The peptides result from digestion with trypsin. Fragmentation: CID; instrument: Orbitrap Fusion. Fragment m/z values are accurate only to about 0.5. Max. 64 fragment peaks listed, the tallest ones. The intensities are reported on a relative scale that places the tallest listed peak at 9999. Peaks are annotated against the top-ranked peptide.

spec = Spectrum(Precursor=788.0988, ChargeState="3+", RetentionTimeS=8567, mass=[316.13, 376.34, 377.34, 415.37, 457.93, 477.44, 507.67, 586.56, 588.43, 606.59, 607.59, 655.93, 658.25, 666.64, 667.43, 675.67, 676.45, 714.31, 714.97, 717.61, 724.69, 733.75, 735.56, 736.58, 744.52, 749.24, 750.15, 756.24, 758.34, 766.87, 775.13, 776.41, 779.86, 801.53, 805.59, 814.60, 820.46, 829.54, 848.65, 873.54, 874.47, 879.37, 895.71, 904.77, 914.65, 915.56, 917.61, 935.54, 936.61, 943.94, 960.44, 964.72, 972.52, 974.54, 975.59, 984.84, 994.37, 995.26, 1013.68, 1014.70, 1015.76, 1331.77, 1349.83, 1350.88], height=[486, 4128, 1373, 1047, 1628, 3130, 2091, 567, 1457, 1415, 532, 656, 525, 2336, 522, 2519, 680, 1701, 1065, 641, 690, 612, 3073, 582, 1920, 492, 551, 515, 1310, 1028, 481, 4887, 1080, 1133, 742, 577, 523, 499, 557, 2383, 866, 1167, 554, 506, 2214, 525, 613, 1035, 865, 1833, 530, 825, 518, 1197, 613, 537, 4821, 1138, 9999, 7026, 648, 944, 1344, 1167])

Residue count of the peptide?
18 residues long.

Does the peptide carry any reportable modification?
Yes, record a TMT 6/10/11-plex tag on the N-terminus and a TMT 6/10/11-plex tag on K18.

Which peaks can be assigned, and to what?
  376.34 y1 +K[TMT6plex]
  477.44 y2 +T
  606.59 y3 +E
  735.56 y4 +E
  848.65 y5 +L
  935.54 y6 +S
  1349.83 y10
  675.67 y10++
  586.56 b4
  801.53 b6 +TN
  914.65 b7 +L
  457.93 b7++
  1013.68 b8 +V
  714.31 b12++
  758.34 b13++ +S
  814.60 b14++ +L
  879.37 b15++ +E
  943.94 b16++ +E
  994.37 b17++ +T
  588.43 y3-H2O
  917.61 y6-H2O
  1331.77 y10-H2O
  666.64 y10-H2O++
  829.54 y13-H2O++
  655.93 b11-H2O++
  805.59 b14-H2O++
  377.34 y1 isotope
  607.59 y3 isotope
  736.58 y4 isotope
  915.56 b7 isotope
  1014.70 b8 isotope
  1350.88 y10 isotope

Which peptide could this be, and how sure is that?
[TMT6plex]-GEAVTNLVPSMVSLEETK[TMT6plex] - very strong, 99%

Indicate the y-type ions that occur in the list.
y1, y2, y3, y4, y5, y6 and y10.

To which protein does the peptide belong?
Proteasome activator complex subunit 4 (Psme4, Q5SSW2), residues 833 to 850.

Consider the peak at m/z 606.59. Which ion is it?
m/z 606.59, ion y3, the last 3 residues (ETK), charge 1+.